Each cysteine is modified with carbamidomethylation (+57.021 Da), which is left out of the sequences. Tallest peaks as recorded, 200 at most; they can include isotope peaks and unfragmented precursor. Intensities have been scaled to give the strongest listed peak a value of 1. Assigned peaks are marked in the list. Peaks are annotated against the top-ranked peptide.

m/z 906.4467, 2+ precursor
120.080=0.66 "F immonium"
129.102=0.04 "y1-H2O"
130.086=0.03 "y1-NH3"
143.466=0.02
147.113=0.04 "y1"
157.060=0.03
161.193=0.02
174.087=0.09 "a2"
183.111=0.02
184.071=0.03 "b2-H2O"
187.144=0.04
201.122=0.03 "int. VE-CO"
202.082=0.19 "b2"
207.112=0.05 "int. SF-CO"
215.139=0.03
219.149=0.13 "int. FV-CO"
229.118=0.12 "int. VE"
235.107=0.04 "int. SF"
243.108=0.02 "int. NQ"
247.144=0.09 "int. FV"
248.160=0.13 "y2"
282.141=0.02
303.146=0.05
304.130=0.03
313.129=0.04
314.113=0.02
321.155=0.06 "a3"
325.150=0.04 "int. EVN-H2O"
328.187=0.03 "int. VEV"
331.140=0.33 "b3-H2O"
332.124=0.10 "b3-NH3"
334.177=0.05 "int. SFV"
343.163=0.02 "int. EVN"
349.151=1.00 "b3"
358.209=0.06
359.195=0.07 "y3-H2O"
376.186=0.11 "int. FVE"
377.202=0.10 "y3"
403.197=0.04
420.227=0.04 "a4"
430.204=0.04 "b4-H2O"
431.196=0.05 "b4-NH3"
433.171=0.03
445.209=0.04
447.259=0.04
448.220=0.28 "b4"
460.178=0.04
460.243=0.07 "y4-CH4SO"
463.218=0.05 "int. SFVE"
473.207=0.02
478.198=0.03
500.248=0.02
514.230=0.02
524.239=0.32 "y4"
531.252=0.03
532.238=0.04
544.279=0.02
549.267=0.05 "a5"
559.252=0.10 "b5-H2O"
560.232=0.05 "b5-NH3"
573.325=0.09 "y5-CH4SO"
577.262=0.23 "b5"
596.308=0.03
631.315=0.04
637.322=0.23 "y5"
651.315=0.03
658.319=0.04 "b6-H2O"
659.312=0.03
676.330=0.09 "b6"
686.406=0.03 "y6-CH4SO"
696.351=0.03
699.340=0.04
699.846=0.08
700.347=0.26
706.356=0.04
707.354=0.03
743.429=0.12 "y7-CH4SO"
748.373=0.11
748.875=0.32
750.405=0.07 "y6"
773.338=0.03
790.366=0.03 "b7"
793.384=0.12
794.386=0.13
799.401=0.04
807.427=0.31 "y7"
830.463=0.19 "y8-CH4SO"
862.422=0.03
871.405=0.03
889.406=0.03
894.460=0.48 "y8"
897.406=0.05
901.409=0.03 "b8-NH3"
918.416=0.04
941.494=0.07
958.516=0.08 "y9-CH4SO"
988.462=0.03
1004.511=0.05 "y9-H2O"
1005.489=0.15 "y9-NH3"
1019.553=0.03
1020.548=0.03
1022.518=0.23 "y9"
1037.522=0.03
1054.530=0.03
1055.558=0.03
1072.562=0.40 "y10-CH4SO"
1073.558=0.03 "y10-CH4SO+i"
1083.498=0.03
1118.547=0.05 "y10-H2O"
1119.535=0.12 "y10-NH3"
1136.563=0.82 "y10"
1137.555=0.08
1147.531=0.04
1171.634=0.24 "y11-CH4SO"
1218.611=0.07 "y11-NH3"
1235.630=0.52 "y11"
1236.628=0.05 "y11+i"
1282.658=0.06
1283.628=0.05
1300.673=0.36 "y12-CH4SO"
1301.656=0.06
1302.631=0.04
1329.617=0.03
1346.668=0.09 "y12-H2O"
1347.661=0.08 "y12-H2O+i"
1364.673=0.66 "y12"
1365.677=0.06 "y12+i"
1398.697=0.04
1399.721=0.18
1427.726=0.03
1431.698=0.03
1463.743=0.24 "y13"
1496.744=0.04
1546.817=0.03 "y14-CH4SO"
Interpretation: NSFVEVNQSGLLM(ox)ETK
Confidence in the match: near certain, 99%
Formula: C77H126N20O28S; Monoisotopic mass: 1810.8771 Da; Error: +1.0 ppm; Matched intensity: 77%; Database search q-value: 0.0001; From protein: Protein TRIGALACTOSYLDIACYLGLYCEROL 2 (KIW84_020685, A0A9D5B2Y1); Measured neutral mass: 1810.879 Da

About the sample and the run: Sample: Lathyrus oleraceus. Digestion: trypsin. The measurements were made on Orbitrap Eclipse.